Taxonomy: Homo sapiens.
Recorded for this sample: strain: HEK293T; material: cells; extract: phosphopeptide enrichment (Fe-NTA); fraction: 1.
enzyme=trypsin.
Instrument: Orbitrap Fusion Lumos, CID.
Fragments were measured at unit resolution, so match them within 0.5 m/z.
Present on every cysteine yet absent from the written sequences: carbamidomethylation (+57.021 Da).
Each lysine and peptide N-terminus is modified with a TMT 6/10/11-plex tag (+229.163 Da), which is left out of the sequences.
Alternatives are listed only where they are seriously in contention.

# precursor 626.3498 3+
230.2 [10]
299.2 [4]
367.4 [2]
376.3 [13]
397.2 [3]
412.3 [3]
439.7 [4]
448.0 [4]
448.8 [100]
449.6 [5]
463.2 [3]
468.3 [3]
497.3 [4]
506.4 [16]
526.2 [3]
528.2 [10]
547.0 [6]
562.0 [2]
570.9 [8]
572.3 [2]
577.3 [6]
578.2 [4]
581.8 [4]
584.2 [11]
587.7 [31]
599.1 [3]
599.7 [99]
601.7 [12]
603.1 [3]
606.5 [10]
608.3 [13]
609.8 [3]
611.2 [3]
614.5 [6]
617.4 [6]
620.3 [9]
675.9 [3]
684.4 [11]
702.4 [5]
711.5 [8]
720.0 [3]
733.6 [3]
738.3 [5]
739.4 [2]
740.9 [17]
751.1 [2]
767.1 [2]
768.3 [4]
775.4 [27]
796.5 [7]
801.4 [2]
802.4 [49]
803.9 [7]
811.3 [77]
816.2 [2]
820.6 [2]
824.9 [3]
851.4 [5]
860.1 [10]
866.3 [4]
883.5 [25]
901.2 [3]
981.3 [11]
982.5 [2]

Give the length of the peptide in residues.
9 residues in total.

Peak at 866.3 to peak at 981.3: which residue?
Delta = 115.0; match: aspartate (D) (residue mass 115.0).

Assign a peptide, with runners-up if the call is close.
S[Phospho]LNLEDYKK
Assignment confidence: 99%
Next best: nothing close

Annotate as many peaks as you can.
y1 (376.3); b1 (397.2); b2-H3PO4 (412.3); y3^2 (448.8); y4^2 (506.4); b3-H3PO4 (526.2); y5^2 (570.9); y7^2 (684.4); b8-H3PO4^2 (702.4); y2 (733.6); y8^2 (740.9); b5 (866.3); b6-H3PO4 (883.5); b6 (981.3)

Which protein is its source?
RNA polymerase-associated protein RTF1 homolog (RTF1, Q92541), residues 697 to 705.